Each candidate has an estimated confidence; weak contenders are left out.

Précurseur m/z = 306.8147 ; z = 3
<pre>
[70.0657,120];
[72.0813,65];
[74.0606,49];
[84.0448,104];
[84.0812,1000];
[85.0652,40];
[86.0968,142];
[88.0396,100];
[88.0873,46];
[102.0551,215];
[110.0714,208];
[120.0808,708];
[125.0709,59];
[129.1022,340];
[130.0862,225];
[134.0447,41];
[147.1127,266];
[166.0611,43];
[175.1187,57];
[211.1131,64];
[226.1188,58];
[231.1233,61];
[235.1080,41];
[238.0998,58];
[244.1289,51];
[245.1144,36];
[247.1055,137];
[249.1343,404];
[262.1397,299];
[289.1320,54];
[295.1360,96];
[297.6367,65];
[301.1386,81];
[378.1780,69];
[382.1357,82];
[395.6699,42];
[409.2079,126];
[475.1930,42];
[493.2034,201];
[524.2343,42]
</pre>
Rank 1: KHEDFDK
Posterior probability: 0.99
Alternatives: none found
Chemical formula: C40H59N11O14; Calculated monoisotopic mass: 917.4243 Da; Matched intensity: 82%; Cleavages seen: 5 of 6; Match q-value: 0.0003; From protein: Spectrin alpha chain, non-erythrocytic 1 (SPTAN1, Q13813); Protein positions: 1486-1492; Species: Homo sapiens; Neutral mass: 917.422 Da; Residues the ladder does not order: H2-E3
Assigned peaks: {"74.06": "y1++", "84.04": "imm E-H2O", "84.08": "imm K-NH3", "88.04": "imm D", "102.06": "imm E", "110.07": "imm H", "120.08": "imm F", "125.07": "b2-NH3++", "129.10": "y1-H2O", "130.09": "y1-NH3", "147.11": "y1", "244.13": "y2-H2O", "245.11": "y2-NH3", "247.11": "b4-NH3++", "249.13": "b2-NH3", "262.14": "y2", "301.14": "prec-NH3+++", "378.18": "b3-NH3", "382.14": "HED internal", "395.67": "y6++", "409.21": "y3", "493.20": "b4-NH3", "524.23": "y4"}

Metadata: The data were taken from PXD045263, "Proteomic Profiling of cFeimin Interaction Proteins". Species of origin: Homo sapiens. Recorded for this sample: strain: HSkMC; material: skeletal muscle cells; genotype: overexpression of Flag-tagged cFeimin; treatment: adenoviral infection; bait Flag-cFeimin; time: 48 h differentiation; extract: anti-Flag (DYKDDDK) agarose pull-down; fraction: gel region 75-150 kDa. Digestion of the proteins employed trypsin. How were the spectra acquired? On Orbitrap Fusion, using HCD.